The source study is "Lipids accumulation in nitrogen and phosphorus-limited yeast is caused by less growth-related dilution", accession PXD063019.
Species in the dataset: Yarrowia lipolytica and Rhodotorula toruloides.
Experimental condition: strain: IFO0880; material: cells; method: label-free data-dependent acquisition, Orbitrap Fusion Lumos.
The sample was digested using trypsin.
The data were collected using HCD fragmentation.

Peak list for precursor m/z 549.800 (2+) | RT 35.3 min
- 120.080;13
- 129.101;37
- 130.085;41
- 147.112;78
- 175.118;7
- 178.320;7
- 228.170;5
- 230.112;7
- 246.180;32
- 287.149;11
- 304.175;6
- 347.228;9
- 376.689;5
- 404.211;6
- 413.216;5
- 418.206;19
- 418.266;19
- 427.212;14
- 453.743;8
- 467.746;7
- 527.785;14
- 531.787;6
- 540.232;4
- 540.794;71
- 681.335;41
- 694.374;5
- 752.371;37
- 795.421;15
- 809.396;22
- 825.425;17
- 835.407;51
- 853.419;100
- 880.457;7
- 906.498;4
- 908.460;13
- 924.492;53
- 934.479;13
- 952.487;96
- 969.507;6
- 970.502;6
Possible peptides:
  FRTFEATVK [0.99]
Modified residues: none
Calculated mass: 1097.5869 Da
Precursor neutral mass: 1097.585 Da
Order not fixed by the main ion series: F1-R2, F4-E5
Ion assignments:
* 120.080 = imm. F
* 129.101 = y1-H2O
* 130.085 = y1-NH3
* 147.112 = y1
* 228.170 = y2-H2O
* 246.180 = y2
* 287.149 = b2-NH3
* 304.175 = b2
* 347.228 = y3
* 376.689 = b6^2+
* 418.206 = b7-H2O^2+
* 418.266 = y4
* 427.212 = b7^2+
* 467.746 = b8-H2O^2+
* 540.794 = precursor-H2O^2+
* 681.335 = b5
* 694.374 = y6
* 752.371 = b6
* 795.421 = y7
* 825.425 = a7
* 835.407 = b7-H2O
* 853.419 = b7
* 924.492 = a8
* 934.479 = b8-H2O
* 952.487 = b8